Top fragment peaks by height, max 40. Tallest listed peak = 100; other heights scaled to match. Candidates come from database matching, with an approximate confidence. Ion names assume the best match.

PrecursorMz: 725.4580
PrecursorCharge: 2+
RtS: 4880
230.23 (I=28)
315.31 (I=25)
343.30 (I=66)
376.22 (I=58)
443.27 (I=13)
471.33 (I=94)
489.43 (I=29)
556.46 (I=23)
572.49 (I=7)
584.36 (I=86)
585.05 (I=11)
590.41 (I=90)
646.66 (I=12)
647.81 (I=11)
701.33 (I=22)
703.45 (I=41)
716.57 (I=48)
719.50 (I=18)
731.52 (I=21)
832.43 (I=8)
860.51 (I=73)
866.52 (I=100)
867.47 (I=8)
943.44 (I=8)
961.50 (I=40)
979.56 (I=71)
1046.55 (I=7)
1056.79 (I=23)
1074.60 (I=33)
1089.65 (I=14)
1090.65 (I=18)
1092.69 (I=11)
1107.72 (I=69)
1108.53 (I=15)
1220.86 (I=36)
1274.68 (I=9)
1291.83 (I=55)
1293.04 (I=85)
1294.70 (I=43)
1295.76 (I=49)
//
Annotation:
m/z 376.22: y1 +K[TMT6plex]
m/z 489.43: y2 +L
m/z 590.41: y3 +T
m/z 719.50: y4 +E
m/z 866.52: y5 +F
m/z 979.56: y6 +L
m/z 1107.72: y7 +Q
m/z 343.30: b1 +[TMT6plex]-L
m/z 471.33: b2 +Q
m/z 584.36: b3 +L
m/z 731.52: b4 +F
m/z 860.51: b5 +E
m/z 961.50: b6 +T
m/z 1074.60: b7 +L
m/z 572.49: y3-H2O
m/z 1089.65: y7-H2O
m/z 1090.65: y7-NH3
m/z 943.44: b6-H2O
m/z 315.31: a1
m/z 443.27: a2
m/z 556.46: a3
m/z 832.43: a5
m/z 1046.55: a7
m/z 716.57: prec-H2O^2+
m/z 867.47: y5 isotope
m/z 1108.53: y7 isotope
Possible sequences: {"[TMT6plex]-LQLFETLK[TMT6plex]": "99%"}
Mods: a TMT 6/10/11-plex tag on the N-terminus and a TMT 6/10/11-plex tag on K8
Formula: C63[13C]8H118N12[15N]2O17
Monoisotopic mass: 1448.9008 Da
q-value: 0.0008
From protein: Threonine--tRNA ligase 2, cytoplasmic (Tars3, Q8BLY2)
Protein positions: 124-131
Protein's organism: Mus musculus
Measured neutral mass: 1448.901 Da

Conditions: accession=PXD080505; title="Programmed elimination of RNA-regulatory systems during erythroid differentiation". Species listed for the study: Homo sapiens and Mus musculus. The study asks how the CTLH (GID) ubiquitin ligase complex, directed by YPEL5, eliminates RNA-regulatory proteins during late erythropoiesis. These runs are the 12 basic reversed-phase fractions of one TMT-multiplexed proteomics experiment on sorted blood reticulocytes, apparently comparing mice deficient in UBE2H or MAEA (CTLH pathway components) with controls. Sample conditions: material: sorted blood reticulocytes; method: TMT multiplexed, SPS-MS3 with FAIMS; fraction: BPRP fraction 09. Peptides were produced with trypsin as the protease. These are CID spectra. Fragments were measured at unit resolution, so match them within 0.5 m/z.